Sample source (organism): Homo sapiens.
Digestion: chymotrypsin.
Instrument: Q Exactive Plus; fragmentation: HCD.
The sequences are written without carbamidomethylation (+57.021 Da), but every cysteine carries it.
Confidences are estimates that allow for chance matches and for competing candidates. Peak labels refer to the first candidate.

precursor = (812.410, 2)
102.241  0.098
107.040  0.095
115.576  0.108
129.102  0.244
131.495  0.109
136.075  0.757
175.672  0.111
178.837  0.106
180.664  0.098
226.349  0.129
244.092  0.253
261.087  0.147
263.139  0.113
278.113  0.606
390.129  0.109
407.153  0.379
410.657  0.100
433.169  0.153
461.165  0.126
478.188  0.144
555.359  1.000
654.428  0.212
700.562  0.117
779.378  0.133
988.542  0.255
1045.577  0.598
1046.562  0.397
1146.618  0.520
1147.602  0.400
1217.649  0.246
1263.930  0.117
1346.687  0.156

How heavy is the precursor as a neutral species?
1622.805 Da, from (m/z − 1.00728) × 2.

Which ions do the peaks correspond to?
y5	555.359
y6	654.428
y9	988.542
y10	1045.577
y11	1146.618
y12	1217.649
y13	1346.687
b2	278.113
b3	407.153
b4	478.188
b2-NH3	261.087
b3-NH3	390.129
b4-NH3	461.165
internal-NE	244.092
internal-YV	263.139
Y immonium	136.075

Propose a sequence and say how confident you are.
1) YNEATGGNYVPRAVL	secure, 99%